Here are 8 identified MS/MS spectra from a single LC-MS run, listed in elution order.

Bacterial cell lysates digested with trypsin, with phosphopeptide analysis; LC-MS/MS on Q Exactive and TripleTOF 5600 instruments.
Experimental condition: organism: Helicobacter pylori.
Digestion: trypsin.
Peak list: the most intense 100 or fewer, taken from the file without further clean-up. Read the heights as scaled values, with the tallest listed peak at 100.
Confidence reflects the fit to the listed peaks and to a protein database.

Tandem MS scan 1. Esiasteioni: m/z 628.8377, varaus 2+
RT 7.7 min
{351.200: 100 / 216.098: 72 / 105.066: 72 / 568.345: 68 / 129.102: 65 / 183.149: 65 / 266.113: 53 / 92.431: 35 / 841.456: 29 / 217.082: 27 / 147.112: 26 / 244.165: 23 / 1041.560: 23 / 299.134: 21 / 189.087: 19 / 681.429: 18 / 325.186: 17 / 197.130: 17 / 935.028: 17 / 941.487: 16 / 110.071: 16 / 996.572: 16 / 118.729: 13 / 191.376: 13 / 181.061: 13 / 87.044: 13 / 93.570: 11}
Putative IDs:
1. SQTVC[Carbamidomethyl]LPLNPK [99%]
Share of listed intensity explained: 39%
Ions assigned:
mz,ion
129.10,y1-H2O
147.11,y1
216.10,b2
244.17,y2
299.13,b3-H2O
325.19,int(PLN)
568.35,y5
681.43,y6
841.46,y7

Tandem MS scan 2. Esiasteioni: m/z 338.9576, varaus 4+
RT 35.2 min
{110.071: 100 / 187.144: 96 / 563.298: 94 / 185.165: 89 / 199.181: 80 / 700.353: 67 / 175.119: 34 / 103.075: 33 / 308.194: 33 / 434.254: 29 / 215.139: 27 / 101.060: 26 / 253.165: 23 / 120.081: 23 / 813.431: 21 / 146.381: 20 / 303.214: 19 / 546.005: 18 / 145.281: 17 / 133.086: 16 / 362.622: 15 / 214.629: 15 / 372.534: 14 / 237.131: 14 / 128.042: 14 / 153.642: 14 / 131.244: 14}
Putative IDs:
1. ILVTLLHEMKR [99%]
Share of listed intensity explained: 59%
Ions assigned:
mz,ion
110.07,immonium H
175.12,y1
187.14,int(TL-CO)
199.18,a2
215.14,int(TL)
303.21,y2
434.25,y3
563.30,y4
700.35,y5
813.43,y6

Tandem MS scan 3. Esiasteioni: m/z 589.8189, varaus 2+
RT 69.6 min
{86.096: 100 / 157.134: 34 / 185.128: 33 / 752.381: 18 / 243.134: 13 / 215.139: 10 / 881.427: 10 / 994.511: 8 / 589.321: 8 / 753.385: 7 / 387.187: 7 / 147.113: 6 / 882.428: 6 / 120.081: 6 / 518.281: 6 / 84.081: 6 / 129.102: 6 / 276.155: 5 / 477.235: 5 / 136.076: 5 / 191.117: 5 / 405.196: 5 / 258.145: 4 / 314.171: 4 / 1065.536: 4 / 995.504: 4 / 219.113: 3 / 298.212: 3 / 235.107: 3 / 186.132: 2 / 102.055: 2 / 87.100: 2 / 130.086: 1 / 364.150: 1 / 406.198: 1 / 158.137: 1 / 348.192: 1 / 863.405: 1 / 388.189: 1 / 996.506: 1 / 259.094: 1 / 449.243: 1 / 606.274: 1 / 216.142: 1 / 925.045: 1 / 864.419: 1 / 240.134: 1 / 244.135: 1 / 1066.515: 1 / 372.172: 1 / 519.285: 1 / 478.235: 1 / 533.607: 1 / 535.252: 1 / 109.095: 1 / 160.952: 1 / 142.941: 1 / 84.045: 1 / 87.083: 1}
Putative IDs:
1. LALEYALEEK [99%]
Share of listed intensity explained: 90%
Ions assigned:
mz,ion
84.05,immonium E-H2O
84.08,immonium K-NH3
86.10,immonium L/I
87.10,immonium L/I M+1
102.06,immonium E
129.10,y1-H2O
130.09,y1-NH3
136.08,immonium Y
147.11,y1
157.13,a2
158.14,a2 M+1
185.13,b2
186.13,b2 M+1
215.14,int(LE-CO)
216.14,int(LE-CO) M+1
235.11,int(YA)
243.13,int(LE)
244.14,int(LE) M+1
258.15,y2-H2O
259.09,int(EE)
276.16,y2
298.21,b3
314.17,int(ALE)
348.19,int(YAL)
364.15,int(EYA)
387.19,y3-H2O
388.19,int(LEY-H2O)
405.20,y3
406.20,int(LEY)
477.24,int(ALEY)
478.24,int(ALEY) M+1
518.28,y4
519.29,y4 M+1
752.38,y6
753.39,y6 M+1
863.41,y7-H2O
881.43,y7
882.43,y7 M+1
994.51,y8
1065.54,y9

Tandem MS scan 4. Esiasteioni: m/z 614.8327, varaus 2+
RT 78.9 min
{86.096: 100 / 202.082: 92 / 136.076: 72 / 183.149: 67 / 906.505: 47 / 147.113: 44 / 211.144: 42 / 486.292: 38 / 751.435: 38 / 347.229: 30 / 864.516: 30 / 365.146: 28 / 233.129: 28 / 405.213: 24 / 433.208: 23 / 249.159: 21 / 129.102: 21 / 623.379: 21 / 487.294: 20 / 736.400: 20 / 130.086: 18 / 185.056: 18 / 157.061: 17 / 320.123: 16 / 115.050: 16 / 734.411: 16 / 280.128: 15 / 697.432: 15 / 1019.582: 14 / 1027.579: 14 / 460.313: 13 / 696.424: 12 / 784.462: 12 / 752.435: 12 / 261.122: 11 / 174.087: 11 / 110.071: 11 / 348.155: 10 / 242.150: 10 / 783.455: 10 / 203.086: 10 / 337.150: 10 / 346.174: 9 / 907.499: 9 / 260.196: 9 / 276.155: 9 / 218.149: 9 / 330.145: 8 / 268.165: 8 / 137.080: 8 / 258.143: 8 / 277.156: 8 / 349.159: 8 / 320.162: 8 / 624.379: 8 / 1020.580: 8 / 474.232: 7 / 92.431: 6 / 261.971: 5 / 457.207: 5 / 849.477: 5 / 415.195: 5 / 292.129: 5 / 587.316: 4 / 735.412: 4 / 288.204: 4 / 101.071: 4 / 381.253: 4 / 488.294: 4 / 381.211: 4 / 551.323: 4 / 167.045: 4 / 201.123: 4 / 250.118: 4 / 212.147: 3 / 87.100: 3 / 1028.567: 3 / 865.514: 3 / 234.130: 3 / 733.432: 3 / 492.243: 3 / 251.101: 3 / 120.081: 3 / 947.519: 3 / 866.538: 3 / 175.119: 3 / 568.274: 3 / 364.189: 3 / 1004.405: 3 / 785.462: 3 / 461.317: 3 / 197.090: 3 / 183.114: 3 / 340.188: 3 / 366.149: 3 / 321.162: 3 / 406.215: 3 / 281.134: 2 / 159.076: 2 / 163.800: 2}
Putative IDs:
1. SNYIQYISIK [99%]
Share of listed intensity explained: 54%
Ions assigned:
mz,ion
86.10,immonium L/I
87.10,immonium L/I M+1
101.07,immonium Q
129.10,y1-H2O
130.09,y1-NH3
136.08,immonium Y
137.08,immonium Y M+1
147.11,y1
174.09,a2
183.11,int(IS-H2O)
185.06,b2-NH3
201.12,int(IS)
202.08,b2
203.09,b2 M+1
242.15,int(IQ)
249.16,int(YI-CO)
260.20,y2
277.16,int(YI)
292.13,int(QY)
337.15,a3
346.17,int(YIS-H2O)
347.23,y3
364.19,int(YIS)
365.15,b3
366.15,b3 M+1
405.21,int(YIQ)
406.22,int(YIQ) M+1
460.31,y4
461.32,y4 M+1
492.24,int(QYIS)
568.27,int(YIQY)
623.38,y5
624.38,y5 M+1
733.43,y6-H2O
734.41,y6-NH3
735.41,y6-NH3 M+1
751.44,y6
752.44,y6 M+1
864.52,y7
865.51,y7 M+1
1027.58,y8

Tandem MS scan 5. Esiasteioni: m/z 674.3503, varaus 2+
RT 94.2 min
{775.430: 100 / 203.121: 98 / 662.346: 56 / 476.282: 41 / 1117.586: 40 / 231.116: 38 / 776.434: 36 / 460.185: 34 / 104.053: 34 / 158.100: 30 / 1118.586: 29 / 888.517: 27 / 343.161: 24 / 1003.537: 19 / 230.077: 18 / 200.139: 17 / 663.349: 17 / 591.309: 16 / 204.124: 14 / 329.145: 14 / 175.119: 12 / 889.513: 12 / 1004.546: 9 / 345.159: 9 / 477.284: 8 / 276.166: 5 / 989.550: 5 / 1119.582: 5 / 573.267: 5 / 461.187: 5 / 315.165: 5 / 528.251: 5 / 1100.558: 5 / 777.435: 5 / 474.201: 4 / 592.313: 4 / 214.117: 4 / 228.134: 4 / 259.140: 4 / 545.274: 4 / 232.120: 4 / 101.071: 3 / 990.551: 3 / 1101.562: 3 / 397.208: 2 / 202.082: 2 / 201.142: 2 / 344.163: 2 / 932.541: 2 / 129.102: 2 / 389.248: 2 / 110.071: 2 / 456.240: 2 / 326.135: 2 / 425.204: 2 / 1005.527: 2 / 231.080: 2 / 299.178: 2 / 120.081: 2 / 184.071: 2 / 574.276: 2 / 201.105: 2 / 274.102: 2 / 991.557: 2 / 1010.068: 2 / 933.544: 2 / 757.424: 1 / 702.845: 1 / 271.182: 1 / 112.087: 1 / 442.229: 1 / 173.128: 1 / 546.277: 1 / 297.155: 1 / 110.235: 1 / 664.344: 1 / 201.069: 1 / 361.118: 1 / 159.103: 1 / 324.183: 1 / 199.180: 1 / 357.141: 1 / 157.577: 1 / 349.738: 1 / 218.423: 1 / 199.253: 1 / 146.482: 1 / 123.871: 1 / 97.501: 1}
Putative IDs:
1. MVNDIIADSLTR [99%]
Share of listed intensity explained: 86%
Ions assigned:
mz,ion
104.05,immonium M
112.09,immonium R-NH3
175.12,y1
202.08,int(ND-CO)
203.12,a2
204.12,a2 M+1
214.12,int(VN)
230.08,int(ND)
231.08,int(ND) M+1
231.12,b2
232.12,b2 M+1
259.14,y2-NH3
274.10,int(ADS)
276.17,y2
329.15,int(VND)
343.16,int(NDI)
344.16,int(NDI) M+1
345.16,b3
389.25,y3
442.23,int(VNDI)
460.19,b4
461.19,b4 M+1
476.28,y4
477.28,y4 M+1
545.27,a5
546.28,a5 M+1
573.27,b5
574.28,b5 M+1
591.31,y5
592.31,y5 M+1
662.35,y6
663.35,y6 M+1
757.42,y7-H2O
775.43,y7
776.43,y7 M+1
777.44,y7 M+2
888.52,y8
889.51,y8 M+1
1003.54,y9
1004.55,y9 M+1
1100.56,y10-NH3
1101.56,y10-NH3 M+1
1117.59,y10
1118.59,y10 M+1
1119.58,y10 M+2

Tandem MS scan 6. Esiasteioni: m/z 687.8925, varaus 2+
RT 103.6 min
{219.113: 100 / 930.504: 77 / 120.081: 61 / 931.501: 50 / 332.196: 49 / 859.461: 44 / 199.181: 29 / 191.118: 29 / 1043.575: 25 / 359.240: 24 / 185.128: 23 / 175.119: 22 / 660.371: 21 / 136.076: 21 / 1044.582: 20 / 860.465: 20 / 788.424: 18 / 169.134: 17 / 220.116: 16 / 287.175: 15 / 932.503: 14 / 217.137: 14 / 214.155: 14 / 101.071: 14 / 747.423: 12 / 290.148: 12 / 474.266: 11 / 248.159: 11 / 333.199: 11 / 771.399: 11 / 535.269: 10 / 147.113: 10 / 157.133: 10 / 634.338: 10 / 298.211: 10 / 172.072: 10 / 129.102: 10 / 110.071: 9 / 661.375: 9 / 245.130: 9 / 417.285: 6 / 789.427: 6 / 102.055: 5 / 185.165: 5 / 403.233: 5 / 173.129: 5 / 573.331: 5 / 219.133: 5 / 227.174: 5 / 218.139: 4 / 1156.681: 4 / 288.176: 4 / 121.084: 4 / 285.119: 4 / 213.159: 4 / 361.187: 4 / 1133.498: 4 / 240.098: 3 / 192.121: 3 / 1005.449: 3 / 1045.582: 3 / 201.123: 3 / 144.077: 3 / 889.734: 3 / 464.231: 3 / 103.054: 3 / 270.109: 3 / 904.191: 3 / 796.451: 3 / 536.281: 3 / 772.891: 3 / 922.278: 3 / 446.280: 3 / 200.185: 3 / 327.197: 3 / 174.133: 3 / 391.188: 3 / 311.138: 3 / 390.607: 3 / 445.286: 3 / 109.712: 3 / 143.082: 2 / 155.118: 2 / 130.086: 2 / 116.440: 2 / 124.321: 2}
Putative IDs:
1. FALIAAQSVDAIR [99%]
Share of listed intensity explained: 68%
Ions assigned:
mz,ion
101.07,immonium Q
120.08,immonium F
121.08,immonium F M+1
143.08,int(AA)
175.12,y1
191.12,a2
192.12,a2 M+1
199.18,int(LI-CO)
200.19,int(LI-CO) M+1
219.11,b2
220.12,b2 M+1
227.17,int(LI)
332.20,b3
333.20,b3 M+1
359.24,y3
417.29,a4
445.29,b4
474.27,y4
573.33,y5
660.37,y6
661.38,y6 M+1
771.40,y7-NH3
788.42,y7
789.43,y7 M+1
859.46,y8
860.47,y8 M+1
930.50,y9
931.50,y9 M+1
932.50,y9 M+2
1043.58,y10
1044.58,y10 M+1
1045.58,y10 M+2
1156.68,y11
Apparently also in the isolation window: IALSC[Carbamidomethyl]DVEQDSVIVATDTK [z=3] - y1 147.11, b2 185.13, y2 248.16, b3 298.21, y5 535.27, y6 634.34, y7 747.42

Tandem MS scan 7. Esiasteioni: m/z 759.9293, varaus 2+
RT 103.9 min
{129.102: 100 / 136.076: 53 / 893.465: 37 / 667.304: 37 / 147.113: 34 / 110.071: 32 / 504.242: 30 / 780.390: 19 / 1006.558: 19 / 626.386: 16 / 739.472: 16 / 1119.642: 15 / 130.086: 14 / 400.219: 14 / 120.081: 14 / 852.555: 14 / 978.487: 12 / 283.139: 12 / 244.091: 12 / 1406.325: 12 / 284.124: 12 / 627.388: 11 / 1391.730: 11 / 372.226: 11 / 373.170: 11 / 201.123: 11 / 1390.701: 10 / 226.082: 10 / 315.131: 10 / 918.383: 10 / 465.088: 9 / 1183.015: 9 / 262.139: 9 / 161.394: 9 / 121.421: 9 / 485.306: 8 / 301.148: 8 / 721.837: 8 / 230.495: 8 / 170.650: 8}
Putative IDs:
1. KGDVLLLLYNQDK [99%]
Share of listed intensity explained: 71%
Ions assigned:
mz,ion
129.10,y1-H2O
130.09,y1-NH3
136.08,immonium Y
147.11,y1
244.09,int(QD)
262.14,y2
283.14,b3-H2O
284.12,b3-NH3
301.15,b3
372.23,a4
373.17,y3-NH3
400.22,b4
504.24,y4
626.39,b6
627.39,b6 M+1
667.30,y5
739.47,b7
780.39,y6
852.56,b8
893.47,y7
1006.56,y8
1119.64,y9

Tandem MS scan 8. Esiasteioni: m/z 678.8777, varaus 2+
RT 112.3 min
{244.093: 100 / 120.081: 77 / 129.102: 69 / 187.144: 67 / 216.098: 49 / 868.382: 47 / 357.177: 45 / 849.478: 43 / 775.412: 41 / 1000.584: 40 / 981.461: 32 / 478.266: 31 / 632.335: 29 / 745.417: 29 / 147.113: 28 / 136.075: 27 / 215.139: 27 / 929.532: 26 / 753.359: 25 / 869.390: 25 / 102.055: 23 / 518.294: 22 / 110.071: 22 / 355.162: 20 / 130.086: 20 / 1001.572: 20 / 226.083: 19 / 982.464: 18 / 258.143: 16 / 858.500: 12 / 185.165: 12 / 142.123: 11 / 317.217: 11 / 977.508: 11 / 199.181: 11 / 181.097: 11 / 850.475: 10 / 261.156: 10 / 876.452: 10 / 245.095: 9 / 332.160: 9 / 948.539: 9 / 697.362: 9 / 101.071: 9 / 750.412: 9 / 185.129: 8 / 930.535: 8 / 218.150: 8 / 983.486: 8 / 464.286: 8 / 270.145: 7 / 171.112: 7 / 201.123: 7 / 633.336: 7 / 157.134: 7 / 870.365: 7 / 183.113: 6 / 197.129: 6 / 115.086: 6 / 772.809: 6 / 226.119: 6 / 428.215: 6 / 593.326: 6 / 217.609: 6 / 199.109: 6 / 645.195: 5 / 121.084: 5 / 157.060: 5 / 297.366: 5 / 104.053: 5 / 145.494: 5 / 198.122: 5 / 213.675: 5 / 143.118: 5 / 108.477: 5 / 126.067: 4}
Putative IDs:
1. NEIAALINSGINK [99%]
Share of listed intensity explained: 41%
Ions assigned:
mz,ion
102.06,immonium E
129.10,y1-H2O
130.09,y1-NH3
147.11,y1
216.10,a2
226.08,b2-H2O
244.09,b2
245.10,b2 M+1
258.14,int(SGI)
261.16,y2
357.18,b3
428.22,b4
518.29,y5
632.34,y6
633.34,y6 M+1
745.42,y7
858.50,y8
929.53,y9
930.54,y9 M+1
1000.58,y10